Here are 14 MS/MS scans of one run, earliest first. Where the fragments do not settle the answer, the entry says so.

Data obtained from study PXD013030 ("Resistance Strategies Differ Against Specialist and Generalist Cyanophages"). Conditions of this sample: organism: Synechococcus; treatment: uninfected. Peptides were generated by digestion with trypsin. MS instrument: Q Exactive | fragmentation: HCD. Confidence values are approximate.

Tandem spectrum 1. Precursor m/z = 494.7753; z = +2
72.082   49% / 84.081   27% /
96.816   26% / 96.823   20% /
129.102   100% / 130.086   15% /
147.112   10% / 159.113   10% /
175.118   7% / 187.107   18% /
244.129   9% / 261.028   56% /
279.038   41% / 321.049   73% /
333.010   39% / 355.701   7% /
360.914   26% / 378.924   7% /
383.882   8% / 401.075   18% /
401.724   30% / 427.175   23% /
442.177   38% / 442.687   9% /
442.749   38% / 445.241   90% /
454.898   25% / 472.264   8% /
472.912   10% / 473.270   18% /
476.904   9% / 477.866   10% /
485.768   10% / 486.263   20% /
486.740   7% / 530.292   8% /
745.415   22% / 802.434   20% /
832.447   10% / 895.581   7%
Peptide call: VSGSK[Carbamidomethyl]PTQK 0.70
Measured neutral mass: 987.536 Da
Fragment annotation: y_1 = 147.112, y_4 = 473.270, y_6 = 745.415, y_7 = 802.434, y_7^2+ = 401.724, y_8^2+ = 445.241, b_2 = 187.107, b_3 = 244.129, y_1-H2O = 129.102, y_1-NH3 = 130.086, a_2 = 159.113, precursor-H2O^2+ = 485.768, precursor-NH3^2+ = 486.263, V immonium = 72.082, K-NH3 immonium = 84.081

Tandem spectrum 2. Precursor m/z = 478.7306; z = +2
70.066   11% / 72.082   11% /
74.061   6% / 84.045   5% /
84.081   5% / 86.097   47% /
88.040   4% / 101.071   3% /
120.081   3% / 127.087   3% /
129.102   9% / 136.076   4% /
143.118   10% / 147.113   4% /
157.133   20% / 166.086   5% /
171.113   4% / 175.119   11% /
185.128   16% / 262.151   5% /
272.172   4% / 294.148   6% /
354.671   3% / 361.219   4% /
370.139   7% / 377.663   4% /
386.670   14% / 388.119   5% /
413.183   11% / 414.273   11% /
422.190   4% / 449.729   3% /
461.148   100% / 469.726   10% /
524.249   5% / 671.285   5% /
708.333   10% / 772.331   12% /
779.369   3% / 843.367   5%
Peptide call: LATM[Oxidation]M[Dioxidation]VSR 0.90
Precursor mass error: -0.0 ppm
Measured neutral mass: 955.447 Da
Residues the ladder does not order: none
Fragment annotation: y_1 = 175.119, y_2 = 262.151, y_3 = 361.219, y_4 = 524.249, y_5 = 671.285, y_6 = 772.331, y_6^2+ = 386.670, y_7 = 843.367, y_7^2+ = 422.190, b_2 = 185.128, y_6-CH4SO = 708.333, y_6-CH4SO^2+ = 354.671, y_6-H2O^2+ = 377.663, y_7-CH4SO = 779.369, y_7-H2O^2+ = 413.183, a_2 = 157.133, precursor-H2O^2+ = 469.726, V immonium = 72.082, T immonium = 74.061, L/I immonium = 86.097

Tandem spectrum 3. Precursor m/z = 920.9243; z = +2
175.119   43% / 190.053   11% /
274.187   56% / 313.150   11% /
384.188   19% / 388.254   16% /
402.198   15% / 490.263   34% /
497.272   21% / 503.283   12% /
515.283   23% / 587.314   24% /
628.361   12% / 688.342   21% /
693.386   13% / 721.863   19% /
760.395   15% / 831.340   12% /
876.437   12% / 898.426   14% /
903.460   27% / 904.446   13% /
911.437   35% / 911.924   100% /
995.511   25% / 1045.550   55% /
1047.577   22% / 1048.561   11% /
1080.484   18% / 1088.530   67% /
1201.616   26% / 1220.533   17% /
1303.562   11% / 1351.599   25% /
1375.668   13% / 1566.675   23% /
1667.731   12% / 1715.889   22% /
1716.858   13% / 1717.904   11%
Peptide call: REC[Carbamidomethyl]YATLGEVGN[Deamidated]SEVR 0.55; or REC[Carbamidomethyl]YATLGEVGNSEVR via the M+1 peak 0.05
A deamidated peptide is hard to tell from a heavier isotope of the unmodified one.
Measured neutral mass: 1839.834 Da
Fragment annotation, assuming the first: y_1 = 175.119, y_2 = 274.187, y_4 = 490.263, b_9 = 1080.484, b_12 = 1351.599, y_15-NH3 = 1667.731, precursor-H2O^2+ = 911.924

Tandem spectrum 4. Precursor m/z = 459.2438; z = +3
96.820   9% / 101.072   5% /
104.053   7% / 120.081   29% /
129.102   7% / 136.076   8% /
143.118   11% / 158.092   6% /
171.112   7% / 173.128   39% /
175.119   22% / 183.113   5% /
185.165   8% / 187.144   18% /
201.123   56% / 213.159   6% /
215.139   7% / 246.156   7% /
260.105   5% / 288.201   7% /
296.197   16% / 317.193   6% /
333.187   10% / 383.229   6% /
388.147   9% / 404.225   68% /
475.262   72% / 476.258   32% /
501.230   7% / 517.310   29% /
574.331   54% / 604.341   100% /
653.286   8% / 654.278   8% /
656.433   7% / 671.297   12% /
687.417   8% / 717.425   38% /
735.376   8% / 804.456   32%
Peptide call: ISS[Formyl]NASTIVASAAR 0.70; or ISSNAS[Formyl]TIVASAAR 0.10; or ISSNAST[Formyl]IVASAAR 0.05
These differ only in where the modification sits.
Measured neutral mass: 1374.710 Da
Fragment annotation, assuming the first: y_1 = 175.119, y_2 = 246.156, y_3 = 317.193, y_4 = 404.225, y_5 = 475.262, y_6 = 574.331, y_7 = 687.417, b_2 = 201.123, b_5 = 501.230, y_1-NH3 = 158.092, b_2-H2O = 183.113, b_7-H2O = 671.297, a_2 = 173.128, internal-VA-CO = 143.118, internal-VA = 171.112, internal-IV-CO = 185.165, internal-TI-CO = 187.144, internal-IV = 213.159, internal-TI = 215.139, internal-SS[Formyl]NA = 388.147

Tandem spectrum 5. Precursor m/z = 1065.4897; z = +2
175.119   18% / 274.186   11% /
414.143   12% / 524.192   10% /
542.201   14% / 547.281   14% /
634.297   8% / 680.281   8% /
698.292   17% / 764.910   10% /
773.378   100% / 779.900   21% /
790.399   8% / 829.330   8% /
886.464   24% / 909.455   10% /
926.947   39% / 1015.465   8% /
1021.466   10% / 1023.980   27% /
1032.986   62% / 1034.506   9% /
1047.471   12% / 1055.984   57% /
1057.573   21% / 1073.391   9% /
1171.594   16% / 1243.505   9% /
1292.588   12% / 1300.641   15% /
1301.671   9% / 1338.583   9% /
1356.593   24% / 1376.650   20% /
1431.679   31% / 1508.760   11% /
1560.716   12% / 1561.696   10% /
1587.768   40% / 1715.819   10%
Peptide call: EM[Oxidation]HQGVMEDGLLPESGEVR via the M+1 peak 0.99
Measured neutral mass: 2128.965 Da (M+1 peak)
Residues the ladder does not order: E1-M2, G5-V6, G10-L11, P13-E14, S15-E17
Fragment annotation: y_1 = 175.119, y_2 = 274.186, y_5 = 547.281, y_7 = 773.378, y_8 = 886.464, y_11 = 1171.594, y_12 = 1300.641, y_13 = 1431.679, y_15 = 1587.768, y_16 = 1715.819, y_17^2+ = 926.947, b_3 = 414.143, b_4 = 542.201, b_6 = 698.292, b_7 = 829.330, b_9 = 1073.391, b_11 = 1243.505, b_12 = 1356.593, b_4-H2O = 524.192, b_6-CH4SO = 634.297, b_6-H2O = 680.281, b_12-CH4SO = 1292.588, b_12-H2O = 1338.583, precursor-CH4SO^2+ = 1032.986, precursor-H2O^2+ = 1055.984

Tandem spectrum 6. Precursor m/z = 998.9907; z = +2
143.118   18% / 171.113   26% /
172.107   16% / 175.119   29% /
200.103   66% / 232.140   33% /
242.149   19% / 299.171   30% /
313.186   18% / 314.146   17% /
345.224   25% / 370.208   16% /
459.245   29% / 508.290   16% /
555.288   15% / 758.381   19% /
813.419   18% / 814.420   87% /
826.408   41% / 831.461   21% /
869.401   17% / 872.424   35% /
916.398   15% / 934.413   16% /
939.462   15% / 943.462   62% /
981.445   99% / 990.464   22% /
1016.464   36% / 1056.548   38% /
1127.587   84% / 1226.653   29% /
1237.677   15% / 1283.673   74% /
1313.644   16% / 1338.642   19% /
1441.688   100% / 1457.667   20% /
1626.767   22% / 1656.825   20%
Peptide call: GIAAGQGASC[Carbamidomethyl]GFGMRGQKSR via the M+1 peak 0.75
Measured neutral mass: 1995.967 Da (M+1 peak)
Fragment annotation: y_1 = 175.119, y_13 = 1441.688, y_15 = 1626.767, b_2 = 171.113, b_3 = 242.149, b_4 = 313.186, b_5 = 370.208, b_7 = 555.288, y_17-NH3^2+ = 869.401, a_2 = 143.118, internal-AAG = 200.103, internal-AGQG = 314.146

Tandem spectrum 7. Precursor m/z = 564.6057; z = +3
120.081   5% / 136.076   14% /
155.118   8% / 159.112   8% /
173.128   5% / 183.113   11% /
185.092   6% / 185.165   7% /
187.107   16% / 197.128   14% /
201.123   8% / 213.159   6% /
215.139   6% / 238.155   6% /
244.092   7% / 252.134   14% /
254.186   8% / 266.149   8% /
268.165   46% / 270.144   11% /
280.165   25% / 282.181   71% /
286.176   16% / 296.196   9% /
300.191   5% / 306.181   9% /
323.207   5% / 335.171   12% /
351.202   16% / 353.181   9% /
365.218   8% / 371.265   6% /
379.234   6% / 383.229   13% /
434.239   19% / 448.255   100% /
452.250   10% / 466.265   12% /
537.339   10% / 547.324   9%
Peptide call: YSLDATLQHWQDGR via the M+2 peak 0.45
Measured neutral mass: 1690.795 Da (M+2 peak)
Fragment annotation: Y immonium = 136.076

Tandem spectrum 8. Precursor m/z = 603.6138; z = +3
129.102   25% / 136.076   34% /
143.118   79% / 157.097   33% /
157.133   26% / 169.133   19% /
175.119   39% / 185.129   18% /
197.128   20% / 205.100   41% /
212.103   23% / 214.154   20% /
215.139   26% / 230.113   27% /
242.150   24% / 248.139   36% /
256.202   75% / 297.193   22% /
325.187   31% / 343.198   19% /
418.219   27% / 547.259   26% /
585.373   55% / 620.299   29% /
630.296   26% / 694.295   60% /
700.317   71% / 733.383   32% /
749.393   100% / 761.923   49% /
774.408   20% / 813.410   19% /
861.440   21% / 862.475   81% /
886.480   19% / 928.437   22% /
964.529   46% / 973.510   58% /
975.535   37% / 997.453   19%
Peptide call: DRIDAELDSVM[Oxidation]EGWR via the M+1 peak 0.99
Measured neutral mass: 1807.820 Da (M+1 peak)
Residues the ladder does not order: D1-E6, S9-V10, G13-W14
Fragment annotation: y_1 = 175.119, y_3 = 418.219, y_4 = 547.259, y_5 = 694.295, b_6 = 700.317, b_7 = 813.410, b_8 = 928.437, y_5-CH4SO = 630.296, b_9-H2O = 997.453

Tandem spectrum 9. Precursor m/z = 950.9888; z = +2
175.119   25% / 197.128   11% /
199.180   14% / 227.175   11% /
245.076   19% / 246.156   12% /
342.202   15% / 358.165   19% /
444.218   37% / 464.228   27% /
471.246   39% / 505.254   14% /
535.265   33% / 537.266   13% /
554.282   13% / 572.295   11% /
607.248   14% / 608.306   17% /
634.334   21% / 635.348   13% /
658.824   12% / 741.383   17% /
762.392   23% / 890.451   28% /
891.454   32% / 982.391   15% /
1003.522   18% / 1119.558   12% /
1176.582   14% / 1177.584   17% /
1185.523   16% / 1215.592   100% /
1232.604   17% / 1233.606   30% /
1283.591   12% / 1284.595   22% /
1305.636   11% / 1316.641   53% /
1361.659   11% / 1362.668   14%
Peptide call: LLDEITPDYVHVMAAGR via the M+1 peak 0.99
Measured neutral mass: 1899.963 Da (M+1 peak)
Residues the ladder does not order: P7-D8, Y9-V10, H11-V12, M13-G16
Fragment annotation: y_1 = 175.119, y_5 = 505.254, y_7 = 741.383, y_9 = 1003.522, y_11 = 1215.592, y_11^2+ = 608.306, y_12 = 1316.641, y_12^2+ = 658.824, b_2 = 227.175, b_3 = 342.202, b_4 = 471.246, a_2 = 199.180

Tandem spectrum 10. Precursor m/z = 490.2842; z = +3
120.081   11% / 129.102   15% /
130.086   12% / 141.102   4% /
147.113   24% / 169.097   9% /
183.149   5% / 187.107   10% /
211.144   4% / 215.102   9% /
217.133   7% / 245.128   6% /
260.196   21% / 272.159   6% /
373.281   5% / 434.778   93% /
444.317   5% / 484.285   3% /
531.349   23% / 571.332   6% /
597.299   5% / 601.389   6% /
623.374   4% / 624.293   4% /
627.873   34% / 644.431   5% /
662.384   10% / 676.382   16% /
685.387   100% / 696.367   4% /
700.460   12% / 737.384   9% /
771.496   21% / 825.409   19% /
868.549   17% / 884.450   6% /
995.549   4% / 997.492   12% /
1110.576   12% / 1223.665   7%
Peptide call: VS[Formyl]IRPDEISAILK 0.90
Precursor mass error: +0.7 ppm
Measured neutral mass: 1467.831 Da
Residues the ladder does not order: P5-D6
Fragment annotation: y_1 = 147.113, y_2 = 260.196, y_3 = 373.281, y_4 = 444.317, y_5 = 531.349, y_6 = 644.431, y_10^2+ = 571.332, y_11^2+ = 627.873, y_12^2+ = 685.387, b_2 = 215.102, b_4 = 484.285, b_6 = 696.367, b_7 = 825.409, y_1-H2O = 129.102, y_1-NH3 = 130.086, y_12-H2O^2+ = 676.382, a_2 = 187.107, internal-ISA = 272.159

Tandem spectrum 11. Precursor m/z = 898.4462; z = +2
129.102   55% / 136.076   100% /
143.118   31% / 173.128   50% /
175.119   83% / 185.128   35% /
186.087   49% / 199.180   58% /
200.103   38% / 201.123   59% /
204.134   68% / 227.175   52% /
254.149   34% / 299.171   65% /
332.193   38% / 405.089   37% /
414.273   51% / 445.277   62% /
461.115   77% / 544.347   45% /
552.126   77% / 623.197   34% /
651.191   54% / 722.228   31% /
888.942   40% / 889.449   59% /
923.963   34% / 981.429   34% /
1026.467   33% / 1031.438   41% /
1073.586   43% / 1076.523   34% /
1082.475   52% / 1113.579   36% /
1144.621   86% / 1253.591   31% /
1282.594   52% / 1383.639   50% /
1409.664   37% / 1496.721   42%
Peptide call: QAVLTSLTSAFEGEGER via the M+1 peak 0.90
Measured neutral mass: 1794.878 Da (M+1 peak)
Residues the ladder does not order: Q1-A2, S6-L7, S9-E16
Fragment annotation: y_1 = 175.119, y_9 = 981.429, y_10 = 1082.475, y_12 = 1282.594, y_13 = 1383.639, y_14 = 1496.721, b_2 = 200.103, b_3 = 299.171, precursor-H2O^2+ = 888.942, precursor-H2O^2+ 13C = 889.449

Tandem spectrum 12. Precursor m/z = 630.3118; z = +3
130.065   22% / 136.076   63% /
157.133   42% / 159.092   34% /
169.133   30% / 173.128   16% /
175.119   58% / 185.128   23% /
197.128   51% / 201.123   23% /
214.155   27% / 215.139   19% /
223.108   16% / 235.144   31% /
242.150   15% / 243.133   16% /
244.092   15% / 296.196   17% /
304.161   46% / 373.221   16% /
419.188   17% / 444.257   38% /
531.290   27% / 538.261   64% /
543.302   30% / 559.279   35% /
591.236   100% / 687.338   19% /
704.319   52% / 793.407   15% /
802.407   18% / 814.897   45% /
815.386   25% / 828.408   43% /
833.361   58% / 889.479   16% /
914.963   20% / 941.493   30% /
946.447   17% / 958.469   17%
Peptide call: ISAQVEAELIELGDDER via the M+2 peak 0.80; or ISAQ[Deamidated]VEAELIELGDDER via the M+1 peak 0.05
A deamidated peptide is hard to tell from a heavier isotope of the unmodified one.
Measured neutral mass: 1887.914 Da (M+2 peak)
Fragment annotation, assuming the first: y_1 = 175.119, y_2 = 304.161, y_3 = 419.188, y_5 = 591.236, y_6 = 704.319, y_7 = 833.361, y_8 = 946.447, b_2 = 201.123, b_8 = 828.408, b_9 = 941.493, a_2 = 173.128

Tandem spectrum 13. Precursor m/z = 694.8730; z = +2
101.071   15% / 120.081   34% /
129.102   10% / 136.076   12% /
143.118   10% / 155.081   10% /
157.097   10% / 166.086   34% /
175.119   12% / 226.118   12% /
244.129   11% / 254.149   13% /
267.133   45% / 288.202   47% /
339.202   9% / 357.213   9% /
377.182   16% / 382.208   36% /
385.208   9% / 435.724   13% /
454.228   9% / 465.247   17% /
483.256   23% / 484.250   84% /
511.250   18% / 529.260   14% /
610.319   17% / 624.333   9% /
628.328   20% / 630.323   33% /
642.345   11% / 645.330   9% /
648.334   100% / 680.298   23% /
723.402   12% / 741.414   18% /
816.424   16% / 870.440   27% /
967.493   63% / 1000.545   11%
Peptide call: VGSIGDVIPGVQTF 0.99
Precursor mass error: -2.4 ppm
Measured neutral mass: 1387.731 Da
Termini: one end was not made by the enzyme
Residues the ladder does not order: V1-G2, G5-D6, P9-Q12
Fragment annotation: y_1 = 166.086, y_2 = 267.133, y_6 = 648.334, b_2 = 157.097, b_3 = 244.129, b_4 = 357.213, b_6 = 529.260, b_7 = 628.328, b_8 = 741.414, y_3-H2O = 377.182, y_6-H2O = 630.323, b_3-H2O = 226.118, b_4-H2O = 339.202, b_6-H2O = 511.250, b_7-H2O = 610.319, b_8-H2O = 723.402, a_2 = 129.102, internal-PG = 155.081, internal-PGV = 254.149, internal-PGVQ = 382.208, internal-IGDV = 385.208, internal-PGVQT = 483.256, Q immonium = 101.071, F immonium = 120.081

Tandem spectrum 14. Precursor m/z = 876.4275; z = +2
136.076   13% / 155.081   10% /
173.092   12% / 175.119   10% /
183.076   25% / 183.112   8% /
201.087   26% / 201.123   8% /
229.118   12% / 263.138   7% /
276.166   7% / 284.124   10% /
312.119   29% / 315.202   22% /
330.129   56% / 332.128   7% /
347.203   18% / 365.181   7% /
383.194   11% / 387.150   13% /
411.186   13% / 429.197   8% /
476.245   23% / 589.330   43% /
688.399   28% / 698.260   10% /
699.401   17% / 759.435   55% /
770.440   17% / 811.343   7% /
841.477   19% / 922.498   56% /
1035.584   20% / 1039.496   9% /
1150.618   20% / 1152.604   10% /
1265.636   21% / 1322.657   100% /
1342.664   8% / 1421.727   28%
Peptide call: EAEVGDDLYAVLEATR via the M+1 peak 0.99
Measured neutral mass: 1750.840 Da (M+1 peak)
Residues the ladder does not order: E1-A2
Fragment annotation: y_1 = 175.119, y_2 = 276.166, y_3 = 347.203, y_4 = 476.245, y_5 = 589.330, y_6 = 688.399, y_7 = 759.435, y_8 = 922.498, y_9 = 1035.584, y_10 = 1150.618, y_11 = 1265.636, y_12 = 1322.657, y_13 = 1421.727, b_2 = 201.087, b_3 = 330.129, b_4 = 429.197, b_2-H2O = 183.076, b_3-H2O = 312.119, b_4-H2O = 411.186, b_7-H2O = 698.260, b_8-H2O = 811.343, a_2 = 173.092, internal-EV-CO = 201.123, internal-EV = 229.118, internal-VGDD = 387.150, Y immonium = 136.076